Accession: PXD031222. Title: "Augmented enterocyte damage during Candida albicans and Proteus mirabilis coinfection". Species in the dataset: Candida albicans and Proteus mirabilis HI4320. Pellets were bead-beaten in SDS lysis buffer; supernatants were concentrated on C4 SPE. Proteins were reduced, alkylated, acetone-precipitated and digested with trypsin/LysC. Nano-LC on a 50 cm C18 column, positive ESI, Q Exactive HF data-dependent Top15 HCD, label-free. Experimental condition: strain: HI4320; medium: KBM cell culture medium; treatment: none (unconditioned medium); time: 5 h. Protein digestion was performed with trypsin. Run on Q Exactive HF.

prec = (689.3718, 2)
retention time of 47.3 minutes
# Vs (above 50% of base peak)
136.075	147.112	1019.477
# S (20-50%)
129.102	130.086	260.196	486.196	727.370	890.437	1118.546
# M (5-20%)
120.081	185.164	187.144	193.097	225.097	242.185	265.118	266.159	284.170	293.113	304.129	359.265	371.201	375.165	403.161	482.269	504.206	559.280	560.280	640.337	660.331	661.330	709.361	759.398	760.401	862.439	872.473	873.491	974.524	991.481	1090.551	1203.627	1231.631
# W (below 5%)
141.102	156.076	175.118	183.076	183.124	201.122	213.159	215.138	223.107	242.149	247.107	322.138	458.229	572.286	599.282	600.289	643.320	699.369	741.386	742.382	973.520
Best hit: (+26.02)-RAVEGTSYEVLK (75%)
Precursor neutral mass: 1376.729 Da
Fragment assignments: 129.102 (y1-H2O), 130.086 (y1-NH3), 136.075 (imm Y), 147.112 (y1), 183.124 (b1), 185.164 (int(VL-CO)), 213.159 (int(VL)), 242.185 (y2-H2O), 260.196 (y2), 265.118 (int(YE-CO)), 293.113 (int(YE)), 359.265 (y3), 482.269 (b4), 640.337 (b6), 709.361 (b7-H2O), 727.370 (b7), 862.439 (a8), 890.437 (b8), 991.481 (a9), 1019.477 (b9), 1090.551 (a10), 1118.546 (b10), 1203.627 (a11), 1231.631 (b11)